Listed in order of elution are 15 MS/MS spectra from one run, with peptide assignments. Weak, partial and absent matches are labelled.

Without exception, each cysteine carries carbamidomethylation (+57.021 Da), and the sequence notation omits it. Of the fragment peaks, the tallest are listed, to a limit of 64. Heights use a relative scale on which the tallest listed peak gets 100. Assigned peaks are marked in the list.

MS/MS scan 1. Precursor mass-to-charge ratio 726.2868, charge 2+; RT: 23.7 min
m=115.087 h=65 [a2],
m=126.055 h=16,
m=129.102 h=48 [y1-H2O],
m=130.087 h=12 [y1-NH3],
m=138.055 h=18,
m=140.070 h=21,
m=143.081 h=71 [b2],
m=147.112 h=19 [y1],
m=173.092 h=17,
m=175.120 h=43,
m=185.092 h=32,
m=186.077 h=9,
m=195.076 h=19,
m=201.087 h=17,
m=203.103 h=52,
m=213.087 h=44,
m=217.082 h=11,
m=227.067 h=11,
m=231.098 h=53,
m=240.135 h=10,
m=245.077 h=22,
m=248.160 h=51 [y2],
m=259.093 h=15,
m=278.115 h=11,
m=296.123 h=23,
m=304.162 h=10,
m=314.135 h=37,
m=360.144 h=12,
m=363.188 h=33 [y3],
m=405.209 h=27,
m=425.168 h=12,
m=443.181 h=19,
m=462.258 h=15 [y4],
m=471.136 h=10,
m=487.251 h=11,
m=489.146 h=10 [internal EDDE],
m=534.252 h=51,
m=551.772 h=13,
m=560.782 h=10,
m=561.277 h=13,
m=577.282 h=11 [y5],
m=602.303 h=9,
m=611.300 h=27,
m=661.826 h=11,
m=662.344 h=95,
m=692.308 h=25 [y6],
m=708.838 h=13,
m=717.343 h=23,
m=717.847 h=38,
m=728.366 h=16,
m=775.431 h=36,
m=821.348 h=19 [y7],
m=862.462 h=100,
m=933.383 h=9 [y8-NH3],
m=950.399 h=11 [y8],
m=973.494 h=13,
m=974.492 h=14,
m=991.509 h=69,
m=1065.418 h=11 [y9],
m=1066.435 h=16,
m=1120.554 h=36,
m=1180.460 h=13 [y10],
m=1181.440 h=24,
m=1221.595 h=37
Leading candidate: AAEDDEEDDVDTK [high, 99%]
Calculated monoisotopic mass: 1450.5583 Da
Precursor error: +0.5 ppm
Backbone bonds with an ion: 11 of 12
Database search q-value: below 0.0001
Looks chimeric with: ETTEESIKETER/2 at m/z 726.34, with 175.120: y1, 231.098: b2, 304.162: y2, 405.209: y3, 534.252: y4, 662.344: y5, 775.431: y6, 862.462: y7, 991.509: y8, 1120.554: y9, 1221.595: y10

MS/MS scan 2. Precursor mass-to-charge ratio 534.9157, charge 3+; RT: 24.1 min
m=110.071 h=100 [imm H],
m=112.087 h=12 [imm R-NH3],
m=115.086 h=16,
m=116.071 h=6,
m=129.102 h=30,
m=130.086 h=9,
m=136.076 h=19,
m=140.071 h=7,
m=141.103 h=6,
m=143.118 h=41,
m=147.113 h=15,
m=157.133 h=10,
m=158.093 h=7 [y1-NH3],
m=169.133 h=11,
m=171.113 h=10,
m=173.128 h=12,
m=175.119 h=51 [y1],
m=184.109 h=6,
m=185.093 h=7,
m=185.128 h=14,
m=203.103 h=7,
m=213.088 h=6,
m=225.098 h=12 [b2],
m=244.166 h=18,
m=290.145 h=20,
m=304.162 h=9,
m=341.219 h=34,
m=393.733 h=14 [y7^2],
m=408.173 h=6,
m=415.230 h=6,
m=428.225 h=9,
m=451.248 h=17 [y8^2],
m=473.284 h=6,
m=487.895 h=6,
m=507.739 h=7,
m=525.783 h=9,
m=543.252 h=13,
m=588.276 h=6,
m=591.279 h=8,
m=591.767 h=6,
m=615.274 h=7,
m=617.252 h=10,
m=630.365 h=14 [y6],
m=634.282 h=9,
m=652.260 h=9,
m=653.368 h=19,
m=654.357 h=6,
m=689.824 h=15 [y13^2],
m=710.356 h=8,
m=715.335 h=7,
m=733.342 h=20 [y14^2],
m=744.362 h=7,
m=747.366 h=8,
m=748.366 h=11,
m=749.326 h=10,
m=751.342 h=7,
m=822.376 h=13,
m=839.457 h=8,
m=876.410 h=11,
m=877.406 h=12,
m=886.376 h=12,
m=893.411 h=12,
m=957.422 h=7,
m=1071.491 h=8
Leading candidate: HSSGSMDDRPSLSAR [fairly high, 90%]
Calculated monoisotopic mass: 1601.7216 Da
Precursor error: +2.3 ppm
Backbone bonds with an ion: 6 of 14
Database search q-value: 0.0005

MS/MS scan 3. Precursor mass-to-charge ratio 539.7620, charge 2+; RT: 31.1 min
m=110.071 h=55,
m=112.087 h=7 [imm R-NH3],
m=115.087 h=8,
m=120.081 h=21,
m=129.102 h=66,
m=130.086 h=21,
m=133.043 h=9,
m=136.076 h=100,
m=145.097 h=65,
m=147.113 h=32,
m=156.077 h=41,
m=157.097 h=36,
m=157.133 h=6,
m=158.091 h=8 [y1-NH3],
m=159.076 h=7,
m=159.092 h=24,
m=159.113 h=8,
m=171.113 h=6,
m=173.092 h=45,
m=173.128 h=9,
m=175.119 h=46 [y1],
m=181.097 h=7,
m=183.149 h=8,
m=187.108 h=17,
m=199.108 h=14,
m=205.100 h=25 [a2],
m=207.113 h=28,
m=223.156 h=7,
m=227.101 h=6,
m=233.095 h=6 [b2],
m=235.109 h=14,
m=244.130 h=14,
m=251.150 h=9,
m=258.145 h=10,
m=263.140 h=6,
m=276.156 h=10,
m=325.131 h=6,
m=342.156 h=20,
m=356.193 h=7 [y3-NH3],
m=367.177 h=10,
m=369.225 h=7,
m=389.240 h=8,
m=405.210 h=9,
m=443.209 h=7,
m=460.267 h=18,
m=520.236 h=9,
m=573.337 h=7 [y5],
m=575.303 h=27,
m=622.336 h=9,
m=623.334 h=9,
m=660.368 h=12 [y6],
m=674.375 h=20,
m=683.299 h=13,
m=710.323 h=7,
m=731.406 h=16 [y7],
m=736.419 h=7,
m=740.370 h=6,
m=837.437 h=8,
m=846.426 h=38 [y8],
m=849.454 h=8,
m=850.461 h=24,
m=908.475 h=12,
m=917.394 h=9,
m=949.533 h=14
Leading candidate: TMDASLSPTR [fairly high, 90%]
Calculated monoisotopic mass: 1077.5125 Da
Precursor error: -2.8 ppm
Backbone bonds with an ion: 5 of 9
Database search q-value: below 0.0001

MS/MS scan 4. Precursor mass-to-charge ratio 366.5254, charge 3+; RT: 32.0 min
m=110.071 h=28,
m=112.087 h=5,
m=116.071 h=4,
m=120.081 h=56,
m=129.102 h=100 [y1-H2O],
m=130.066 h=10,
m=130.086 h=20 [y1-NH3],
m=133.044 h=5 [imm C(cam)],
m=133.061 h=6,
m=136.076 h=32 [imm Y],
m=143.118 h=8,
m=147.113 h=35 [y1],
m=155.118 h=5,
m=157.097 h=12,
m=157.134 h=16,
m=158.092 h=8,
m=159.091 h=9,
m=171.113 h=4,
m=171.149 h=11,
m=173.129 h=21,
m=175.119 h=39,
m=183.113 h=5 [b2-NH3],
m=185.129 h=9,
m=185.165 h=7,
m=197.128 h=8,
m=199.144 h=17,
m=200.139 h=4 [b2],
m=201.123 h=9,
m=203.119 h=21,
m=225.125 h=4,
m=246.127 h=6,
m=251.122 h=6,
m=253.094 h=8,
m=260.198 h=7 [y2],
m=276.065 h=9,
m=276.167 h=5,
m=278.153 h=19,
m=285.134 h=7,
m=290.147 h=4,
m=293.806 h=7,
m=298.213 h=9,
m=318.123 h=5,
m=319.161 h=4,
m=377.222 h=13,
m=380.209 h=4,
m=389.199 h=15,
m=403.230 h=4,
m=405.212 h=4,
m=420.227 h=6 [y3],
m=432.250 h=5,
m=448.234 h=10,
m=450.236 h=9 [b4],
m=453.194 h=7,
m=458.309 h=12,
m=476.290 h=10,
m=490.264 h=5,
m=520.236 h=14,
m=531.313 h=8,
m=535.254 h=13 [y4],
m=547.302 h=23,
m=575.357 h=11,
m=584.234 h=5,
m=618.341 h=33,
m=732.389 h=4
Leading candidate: KASYLDCIK [high, 99%]
Calculated monoisotopic mass: 1096.5587 Da
Precursor error: -3.9 ppm
Backbone bonds with an ion: 6 of 8
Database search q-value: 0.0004

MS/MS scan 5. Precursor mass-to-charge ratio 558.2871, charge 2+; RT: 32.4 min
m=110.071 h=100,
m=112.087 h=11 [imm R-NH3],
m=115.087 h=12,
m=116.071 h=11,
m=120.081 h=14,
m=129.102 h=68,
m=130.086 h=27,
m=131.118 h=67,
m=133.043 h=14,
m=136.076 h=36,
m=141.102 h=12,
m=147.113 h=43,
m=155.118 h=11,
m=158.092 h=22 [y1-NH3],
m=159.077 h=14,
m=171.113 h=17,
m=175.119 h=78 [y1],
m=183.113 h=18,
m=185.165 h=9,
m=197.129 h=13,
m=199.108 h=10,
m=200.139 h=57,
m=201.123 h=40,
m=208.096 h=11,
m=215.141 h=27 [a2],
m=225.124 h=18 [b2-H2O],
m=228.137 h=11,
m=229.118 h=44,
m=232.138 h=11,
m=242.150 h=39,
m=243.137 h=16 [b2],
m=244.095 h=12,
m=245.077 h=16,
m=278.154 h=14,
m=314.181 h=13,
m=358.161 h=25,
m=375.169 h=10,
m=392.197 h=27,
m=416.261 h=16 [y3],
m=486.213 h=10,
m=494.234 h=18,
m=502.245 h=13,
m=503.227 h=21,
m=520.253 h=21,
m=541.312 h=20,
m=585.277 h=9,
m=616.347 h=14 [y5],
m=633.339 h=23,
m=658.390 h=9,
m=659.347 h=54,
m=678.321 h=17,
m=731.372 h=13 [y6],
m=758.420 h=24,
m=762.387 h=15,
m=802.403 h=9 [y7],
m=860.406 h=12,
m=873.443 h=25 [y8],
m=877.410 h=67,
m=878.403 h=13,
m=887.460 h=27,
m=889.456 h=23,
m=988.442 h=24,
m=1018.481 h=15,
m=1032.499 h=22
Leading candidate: LEAADAELQR [high, 99%]
Calculated monoisotopic mass: 1114.5619 Da
Precursor error: -2.0 ppm
Backbone bonds with an ion: 6 of 9
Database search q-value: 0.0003

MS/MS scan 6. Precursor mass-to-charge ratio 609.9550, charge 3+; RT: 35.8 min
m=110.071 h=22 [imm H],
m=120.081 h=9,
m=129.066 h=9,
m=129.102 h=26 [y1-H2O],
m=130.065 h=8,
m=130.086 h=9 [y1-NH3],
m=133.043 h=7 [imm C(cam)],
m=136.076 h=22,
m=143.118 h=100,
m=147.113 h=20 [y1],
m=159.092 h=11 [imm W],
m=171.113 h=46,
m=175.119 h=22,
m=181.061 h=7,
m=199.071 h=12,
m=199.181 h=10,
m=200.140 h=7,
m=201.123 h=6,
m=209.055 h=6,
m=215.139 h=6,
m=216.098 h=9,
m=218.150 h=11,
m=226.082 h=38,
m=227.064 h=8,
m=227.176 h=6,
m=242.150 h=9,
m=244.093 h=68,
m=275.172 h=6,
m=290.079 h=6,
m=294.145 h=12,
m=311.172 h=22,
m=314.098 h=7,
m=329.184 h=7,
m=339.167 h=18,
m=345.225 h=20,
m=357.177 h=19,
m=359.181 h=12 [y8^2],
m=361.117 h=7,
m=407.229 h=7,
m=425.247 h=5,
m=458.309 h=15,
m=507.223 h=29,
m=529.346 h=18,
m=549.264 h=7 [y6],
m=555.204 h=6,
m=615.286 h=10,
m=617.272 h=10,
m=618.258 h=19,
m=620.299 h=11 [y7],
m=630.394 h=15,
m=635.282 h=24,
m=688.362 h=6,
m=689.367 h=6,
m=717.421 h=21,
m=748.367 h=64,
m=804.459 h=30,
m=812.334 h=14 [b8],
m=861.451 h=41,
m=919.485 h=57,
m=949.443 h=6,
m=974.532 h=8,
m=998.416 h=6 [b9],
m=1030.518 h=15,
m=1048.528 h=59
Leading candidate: LAHACGSDWIPAGNSGSK [fairly high, 90%]
Calculated monoisotopic mass: 1826.8370 Da
Precursor error: +3.4 ppm
Backbone bonds with an ion: 6 of 17
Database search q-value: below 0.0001
Looks chimeric with: ENIIIQCEAK/2 at m/z 609.31, with 218.150: y2, 244.093: b2, 357.177: b3, 507.223: y4, 635.282: y5, 748.367: y6, 861.451: y7, 974.532: y8

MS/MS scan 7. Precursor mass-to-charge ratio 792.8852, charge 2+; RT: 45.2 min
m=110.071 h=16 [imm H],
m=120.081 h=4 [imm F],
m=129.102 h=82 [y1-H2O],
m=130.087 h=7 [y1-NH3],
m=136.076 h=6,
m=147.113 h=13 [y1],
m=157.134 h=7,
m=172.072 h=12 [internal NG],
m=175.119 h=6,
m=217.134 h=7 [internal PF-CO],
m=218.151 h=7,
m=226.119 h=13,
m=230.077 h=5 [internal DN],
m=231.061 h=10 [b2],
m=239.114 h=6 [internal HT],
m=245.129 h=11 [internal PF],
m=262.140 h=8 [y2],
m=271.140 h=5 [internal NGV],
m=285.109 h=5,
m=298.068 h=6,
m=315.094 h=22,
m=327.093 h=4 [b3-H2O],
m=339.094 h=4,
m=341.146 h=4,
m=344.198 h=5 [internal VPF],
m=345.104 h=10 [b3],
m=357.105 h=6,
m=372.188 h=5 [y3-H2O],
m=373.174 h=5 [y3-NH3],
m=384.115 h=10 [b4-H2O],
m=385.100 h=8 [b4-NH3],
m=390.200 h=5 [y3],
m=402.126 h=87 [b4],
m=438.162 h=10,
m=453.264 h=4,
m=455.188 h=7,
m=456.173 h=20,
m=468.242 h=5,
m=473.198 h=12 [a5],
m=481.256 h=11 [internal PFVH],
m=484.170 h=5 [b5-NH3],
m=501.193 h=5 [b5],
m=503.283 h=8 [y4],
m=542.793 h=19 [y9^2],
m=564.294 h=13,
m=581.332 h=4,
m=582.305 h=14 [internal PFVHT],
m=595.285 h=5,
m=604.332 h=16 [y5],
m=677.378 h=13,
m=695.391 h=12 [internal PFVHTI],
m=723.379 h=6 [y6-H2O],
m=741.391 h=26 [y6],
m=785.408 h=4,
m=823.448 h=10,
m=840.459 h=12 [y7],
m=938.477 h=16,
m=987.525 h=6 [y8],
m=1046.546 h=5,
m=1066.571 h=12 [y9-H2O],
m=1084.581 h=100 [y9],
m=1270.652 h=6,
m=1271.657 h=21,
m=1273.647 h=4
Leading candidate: DDNGVPFVHTIQDK [high, 99%]
Calculated monoisotopic mass: 1583.7580 Da
Precursor error: -1.3 ppm
Backbone bonds with an ion: 12 of 13
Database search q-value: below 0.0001

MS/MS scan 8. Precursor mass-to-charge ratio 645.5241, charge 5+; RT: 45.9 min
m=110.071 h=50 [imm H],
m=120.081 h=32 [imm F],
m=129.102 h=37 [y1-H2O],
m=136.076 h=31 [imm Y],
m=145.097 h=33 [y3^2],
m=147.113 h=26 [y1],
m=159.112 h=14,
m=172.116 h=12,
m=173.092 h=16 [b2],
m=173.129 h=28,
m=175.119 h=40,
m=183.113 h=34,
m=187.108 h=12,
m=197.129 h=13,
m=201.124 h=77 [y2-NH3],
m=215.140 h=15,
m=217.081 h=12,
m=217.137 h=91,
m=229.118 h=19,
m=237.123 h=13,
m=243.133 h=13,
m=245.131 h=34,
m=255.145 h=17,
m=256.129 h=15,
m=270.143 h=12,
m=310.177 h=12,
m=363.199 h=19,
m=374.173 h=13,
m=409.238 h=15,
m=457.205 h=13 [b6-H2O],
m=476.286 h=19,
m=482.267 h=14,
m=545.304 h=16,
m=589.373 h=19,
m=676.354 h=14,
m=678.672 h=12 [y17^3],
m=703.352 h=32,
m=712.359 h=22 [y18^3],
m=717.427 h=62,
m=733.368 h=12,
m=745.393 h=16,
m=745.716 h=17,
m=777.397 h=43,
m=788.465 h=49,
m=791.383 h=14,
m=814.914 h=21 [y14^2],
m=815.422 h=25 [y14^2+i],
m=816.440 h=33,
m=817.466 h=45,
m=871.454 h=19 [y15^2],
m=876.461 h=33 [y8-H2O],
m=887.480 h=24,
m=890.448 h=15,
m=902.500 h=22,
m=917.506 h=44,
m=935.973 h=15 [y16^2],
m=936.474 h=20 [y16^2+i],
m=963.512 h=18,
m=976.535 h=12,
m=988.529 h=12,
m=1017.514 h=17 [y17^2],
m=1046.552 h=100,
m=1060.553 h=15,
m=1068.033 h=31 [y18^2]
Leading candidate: TAGGTSVESSLVTYELHSRPEQDKFSQAAK [fairly high, 90%]
Calculated monoisotopic mass: 3222.5793 Da
Precursor error: +1.5 ppm
Backbone bonds with an ion: 8 of 29
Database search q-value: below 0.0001

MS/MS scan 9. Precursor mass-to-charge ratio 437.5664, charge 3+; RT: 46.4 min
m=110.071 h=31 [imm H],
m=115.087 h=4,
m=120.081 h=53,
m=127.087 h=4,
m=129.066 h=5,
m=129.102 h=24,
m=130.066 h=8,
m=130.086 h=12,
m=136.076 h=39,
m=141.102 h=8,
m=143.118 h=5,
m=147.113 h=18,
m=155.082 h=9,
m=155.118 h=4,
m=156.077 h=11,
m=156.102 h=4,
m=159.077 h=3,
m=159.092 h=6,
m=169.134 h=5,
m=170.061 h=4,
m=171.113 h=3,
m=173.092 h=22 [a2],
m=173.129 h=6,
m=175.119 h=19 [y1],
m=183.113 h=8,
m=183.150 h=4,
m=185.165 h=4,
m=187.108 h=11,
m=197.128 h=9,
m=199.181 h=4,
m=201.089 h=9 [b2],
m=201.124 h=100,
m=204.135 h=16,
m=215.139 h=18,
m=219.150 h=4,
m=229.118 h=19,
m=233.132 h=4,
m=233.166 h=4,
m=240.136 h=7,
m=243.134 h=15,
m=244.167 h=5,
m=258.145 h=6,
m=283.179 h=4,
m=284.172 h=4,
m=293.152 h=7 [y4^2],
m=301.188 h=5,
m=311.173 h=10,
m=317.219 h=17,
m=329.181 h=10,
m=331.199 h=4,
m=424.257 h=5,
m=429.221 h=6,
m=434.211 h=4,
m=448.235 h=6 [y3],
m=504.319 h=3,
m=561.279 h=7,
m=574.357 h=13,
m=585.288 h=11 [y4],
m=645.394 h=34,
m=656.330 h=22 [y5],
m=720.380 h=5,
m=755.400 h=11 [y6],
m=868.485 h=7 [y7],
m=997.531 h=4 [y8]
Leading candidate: AELELVAHLCR [high, 99%]
Calculated monoisotopic mass: 1309.6813 Da
Precursor error: -3.0 ppm
Backbone bonds with an ion: 8 of 10
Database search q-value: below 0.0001

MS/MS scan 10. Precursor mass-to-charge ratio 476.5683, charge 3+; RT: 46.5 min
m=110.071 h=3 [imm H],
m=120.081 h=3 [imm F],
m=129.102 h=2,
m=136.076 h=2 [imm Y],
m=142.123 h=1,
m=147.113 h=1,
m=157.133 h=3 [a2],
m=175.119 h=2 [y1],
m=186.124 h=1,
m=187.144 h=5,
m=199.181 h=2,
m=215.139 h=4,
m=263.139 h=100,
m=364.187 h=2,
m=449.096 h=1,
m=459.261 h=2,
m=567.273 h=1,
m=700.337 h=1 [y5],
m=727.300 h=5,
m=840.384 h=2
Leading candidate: AIQMFHQYSFR [low, 60%] / anything else [low, 40%]

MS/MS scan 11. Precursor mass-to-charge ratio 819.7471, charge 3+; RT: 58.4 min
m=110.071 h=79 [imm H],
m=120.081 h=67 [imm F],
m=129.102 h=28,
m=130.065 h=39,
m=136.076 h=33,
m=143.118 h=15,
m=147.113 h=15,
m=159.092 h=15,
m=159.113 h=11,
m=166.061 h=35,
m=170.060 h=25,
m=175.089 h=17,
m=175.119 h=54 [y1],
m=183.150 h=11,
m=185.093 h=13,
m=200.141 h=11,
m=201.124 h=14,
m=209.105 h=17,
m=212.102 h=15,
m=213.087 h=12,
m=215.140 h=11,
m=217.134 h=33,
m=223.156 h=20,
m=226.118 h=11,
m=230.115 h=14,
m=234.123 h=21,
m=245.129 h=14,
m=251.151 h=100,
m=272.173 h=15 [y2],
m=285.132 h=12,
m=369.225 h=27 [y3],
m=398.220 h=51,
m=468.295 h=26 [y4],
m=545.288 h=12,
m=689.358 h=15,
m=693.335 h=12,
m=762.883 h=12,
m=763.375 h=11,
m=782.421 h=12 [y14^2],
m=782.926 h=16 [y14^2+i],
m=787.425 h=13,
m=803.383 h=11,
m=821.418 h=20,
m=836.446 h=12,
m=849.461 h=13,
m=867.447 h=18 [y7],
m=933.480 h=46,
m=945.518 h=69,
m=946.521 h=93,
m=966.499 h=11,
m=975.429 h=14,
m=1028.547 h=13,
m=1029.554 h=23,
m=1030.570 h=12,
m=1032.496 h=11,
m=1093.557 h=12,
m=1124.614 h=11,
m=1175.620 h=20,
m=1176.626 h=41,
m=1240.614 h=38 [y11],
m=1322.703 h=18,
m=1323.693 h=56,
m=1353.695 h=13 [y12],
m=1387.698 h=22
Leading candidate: ESPFSTSASPLLSGTQHFDVPPR [fairly high, 90%]
Calculated monoisotopic mass: 2456.1972 Da
Precursor error: +9.1 ppm
Backbone bonds with an ion: 8 of 22
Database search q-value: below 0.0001

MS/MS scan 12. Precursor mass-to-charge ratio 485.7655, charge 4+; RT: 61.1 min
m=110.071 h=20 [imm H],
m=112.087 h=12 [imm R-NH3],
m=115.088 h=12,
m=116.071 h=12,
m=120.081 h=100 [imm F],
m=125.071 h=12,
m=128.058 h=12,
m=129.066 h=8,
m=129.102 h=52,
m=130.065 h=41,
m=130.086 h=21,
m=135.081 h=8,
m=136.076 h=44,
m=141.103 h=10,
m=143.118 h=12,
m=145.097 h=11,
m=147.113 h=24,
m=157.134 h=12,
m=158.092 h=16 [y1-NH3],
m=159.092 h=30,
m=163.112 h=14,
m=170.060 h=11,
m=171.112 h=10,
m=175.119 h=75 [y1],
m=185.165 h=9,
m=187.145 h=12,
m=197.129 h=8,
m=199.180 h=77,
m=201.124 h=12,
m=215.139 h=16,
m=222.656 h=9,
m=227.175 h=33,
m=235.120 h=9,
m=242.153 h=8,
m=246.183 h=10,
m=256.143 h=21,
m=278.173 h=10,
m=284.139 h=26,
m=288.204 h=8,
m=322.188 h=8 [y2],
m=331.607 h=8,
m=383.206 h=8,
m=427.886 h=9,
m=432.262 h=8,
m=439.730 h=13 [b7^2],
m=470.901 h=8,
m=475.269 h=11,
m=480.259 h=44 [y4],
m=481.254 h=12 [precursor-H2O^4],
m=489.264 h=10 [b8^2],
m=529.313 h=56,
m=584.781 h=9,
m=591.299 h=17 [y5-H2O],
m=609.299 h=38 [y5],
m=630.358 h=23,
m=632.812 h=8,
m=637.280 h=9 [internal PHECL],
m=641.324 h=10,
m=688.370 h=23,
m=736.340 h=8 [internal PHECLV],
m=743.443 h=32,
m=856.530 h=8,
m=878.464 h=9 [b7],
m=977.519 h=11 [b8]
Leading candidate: KIPHECLVIGALESAFR [fairly high, 90%]
Calculated monoisotopic mass: 1939.0350 Da
Precursor error: -1.1 ppm
Backbone bonds with an ion: 6 of 16
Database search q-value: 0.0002
Looks chimeric with: LLLTPWVK/2 at m/z 485.31, with 147.113: y1, 227.175: b2, 246.183: y2, 432.262: y3, 529.313: y4, 630.358: y5, 743.443: y6, 856.530: y7

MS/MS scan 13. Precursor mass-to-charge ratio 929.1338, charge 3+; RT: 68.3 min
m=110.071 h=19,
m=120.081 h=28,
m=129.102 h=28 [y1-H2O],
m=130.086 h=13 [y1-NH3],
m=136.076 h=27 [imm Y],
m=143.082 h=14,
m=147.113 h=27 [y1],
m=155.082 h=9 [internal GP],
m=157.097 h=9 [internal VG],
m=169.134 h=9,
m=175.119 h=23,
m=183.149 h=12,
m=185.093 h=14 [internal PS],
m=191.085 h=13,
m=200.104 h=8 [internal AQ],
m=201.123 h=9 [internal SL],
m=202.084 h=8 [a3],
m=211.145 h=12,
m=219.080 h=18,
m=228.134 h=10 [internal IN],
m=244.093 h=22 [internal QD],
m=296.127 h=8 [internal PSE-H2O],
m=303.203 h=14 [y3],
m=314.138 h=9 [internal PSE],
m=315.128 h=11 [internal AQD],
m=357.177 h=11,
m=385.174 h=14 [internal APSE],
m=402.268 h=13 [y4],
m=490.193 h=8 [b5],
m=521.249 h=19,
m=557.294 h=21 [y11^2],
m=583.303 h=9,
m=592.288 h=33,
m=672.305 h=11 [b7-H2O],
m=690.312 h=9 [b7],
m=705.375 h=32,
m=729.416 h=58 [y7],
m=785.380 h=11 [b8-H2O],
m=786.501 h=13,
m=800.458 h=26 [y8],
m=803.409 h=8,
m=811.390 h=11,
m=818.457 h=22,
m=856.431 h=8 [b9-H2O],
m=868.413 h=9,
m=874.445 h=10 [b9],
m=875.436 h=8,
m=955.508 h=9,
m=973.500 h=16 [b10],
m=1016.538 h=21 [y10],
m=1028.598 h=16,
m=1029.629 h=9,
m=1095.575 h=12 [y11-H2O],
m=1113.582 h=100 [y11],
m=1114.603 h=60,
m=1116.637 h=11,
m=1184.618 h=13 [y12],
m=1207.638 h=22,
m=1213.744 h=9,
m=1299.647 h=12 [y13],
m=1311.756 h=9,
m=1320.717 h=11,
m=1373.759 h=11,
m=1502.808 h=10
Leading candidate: GDGPYSLIAVINSAQDAPSEAPTEVGVK [high, 99%]
Calculated monoisotopic mass: 2784.3818 Da
Precursor error: -0.8 ppm
Backbone bonds with an ion: 13 of 27
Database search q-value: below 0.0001

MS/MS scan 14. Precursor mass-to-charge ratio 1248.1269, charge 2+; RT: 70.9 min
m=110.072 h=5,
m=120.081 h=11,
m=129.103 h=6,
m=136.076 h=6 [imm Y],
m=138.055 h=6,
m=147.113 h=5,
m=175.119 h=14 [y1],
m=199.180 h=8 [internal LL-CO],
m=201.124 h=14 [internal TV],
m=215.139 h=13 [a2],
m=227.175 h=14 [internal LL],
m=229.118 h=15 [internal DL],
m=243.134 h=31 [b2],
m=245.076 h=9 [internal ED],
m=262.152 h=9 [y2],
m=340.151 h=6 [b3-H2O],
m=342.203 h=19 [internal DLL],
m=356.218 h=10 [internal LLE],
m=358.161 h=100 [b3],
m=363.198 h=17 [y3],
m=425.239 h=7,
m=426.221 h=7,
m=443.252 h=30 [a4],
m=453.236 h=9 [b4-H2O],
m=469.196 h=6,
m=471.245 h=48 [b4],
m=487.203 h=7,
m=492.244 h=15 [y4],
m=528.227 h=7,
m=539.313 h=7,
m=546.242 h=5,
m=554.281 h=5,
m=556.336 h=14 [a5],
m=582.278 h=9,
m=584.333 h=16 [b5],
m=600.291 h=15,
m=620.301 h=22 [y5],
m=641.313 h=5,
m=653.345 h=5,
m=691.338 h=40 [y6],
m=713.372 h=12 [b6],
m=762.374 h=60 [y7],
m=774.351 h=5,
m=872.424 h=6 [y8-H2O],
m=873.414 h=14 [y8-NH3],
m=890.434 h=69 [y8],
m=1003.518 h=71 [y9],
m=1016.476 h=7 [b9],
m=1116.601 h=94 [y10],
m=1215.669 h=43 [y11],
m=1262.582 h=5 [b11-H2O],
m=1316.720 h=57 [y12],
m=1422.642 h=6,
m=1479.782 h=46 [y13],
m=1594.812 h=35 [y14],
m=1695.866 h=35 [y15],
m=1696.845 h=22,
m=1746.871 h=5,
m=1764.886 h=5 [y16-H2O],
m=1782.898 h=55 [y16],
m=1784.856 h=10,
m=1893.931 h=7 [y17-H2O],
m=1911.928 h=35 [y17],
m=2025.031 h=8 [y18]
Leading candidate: LEDLLESTDYTVLLQAAQETSR [high, 99%]
Calculated monoisotopic mass: 2494.2439 Da
Precursor error: -1.9 ppm
Backbone bonds with an ion: 20 of 21
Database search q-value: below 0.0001

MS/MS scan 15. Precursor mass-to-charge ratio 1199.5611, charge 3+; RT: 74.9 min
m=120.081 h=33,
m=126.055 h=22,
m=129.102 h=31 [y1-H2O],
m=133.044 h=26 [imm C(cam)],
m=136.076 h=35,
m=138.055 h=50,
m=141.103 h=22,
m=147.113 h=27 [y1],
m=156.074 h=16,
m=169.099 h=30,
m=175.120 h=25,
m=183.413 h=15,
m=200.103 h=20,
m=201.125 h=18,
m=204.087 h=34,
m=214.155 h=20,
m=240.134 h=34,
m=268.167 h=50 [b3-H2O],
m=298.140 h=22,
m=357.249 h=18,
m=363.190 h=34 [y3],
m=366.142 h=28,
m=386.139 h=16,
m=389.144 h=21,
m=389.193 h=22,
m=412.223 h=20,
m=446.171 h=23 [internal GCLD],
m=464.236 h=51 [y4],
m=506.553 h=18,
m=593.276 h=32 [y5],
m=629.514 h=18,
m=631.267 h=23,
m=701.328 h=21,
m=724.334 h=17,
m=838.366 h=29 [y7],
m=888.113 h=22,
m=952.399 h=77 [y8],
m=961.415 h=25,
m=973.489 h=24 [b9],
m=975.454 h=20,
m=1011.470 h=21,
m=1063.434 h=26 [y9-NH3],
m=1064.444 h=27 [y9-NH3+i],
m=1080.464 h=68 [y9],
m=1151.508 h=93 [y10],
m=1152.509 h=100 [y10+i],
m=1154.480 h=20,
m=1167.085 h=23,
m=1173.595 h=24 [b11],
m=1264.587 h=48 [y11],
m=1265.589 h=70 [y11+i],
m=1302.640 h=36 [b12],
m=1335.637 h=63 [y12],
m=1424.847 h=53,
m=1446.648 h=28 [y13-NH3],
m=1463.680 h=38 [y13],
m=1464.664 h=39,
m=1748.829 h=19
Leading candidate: ITAVDKTEDSLEGCLDCLLQALAQNNMETSEK [fairly high, 90%]
Calculated monoisotopic mass: 3595.6692 Da
Precursor error: -2.1 ppm
Backbone bonds with an ion: 14 of 31
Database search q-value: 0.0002

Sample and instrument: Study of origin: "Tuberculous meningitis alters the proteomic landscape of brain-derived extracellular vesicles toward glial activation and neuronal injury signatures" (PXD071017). Taxonomy: Oryctolagus cuniculus. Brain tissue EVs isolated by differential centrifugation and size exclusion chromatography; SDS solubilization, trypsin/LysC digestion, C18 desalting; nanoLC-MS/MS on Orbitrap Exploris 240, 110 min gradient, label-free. Conditions of this sample: material: brain-derived extracellular vesicles. Digestion protease: trypsin. Run on Orbitrap Exploris 240.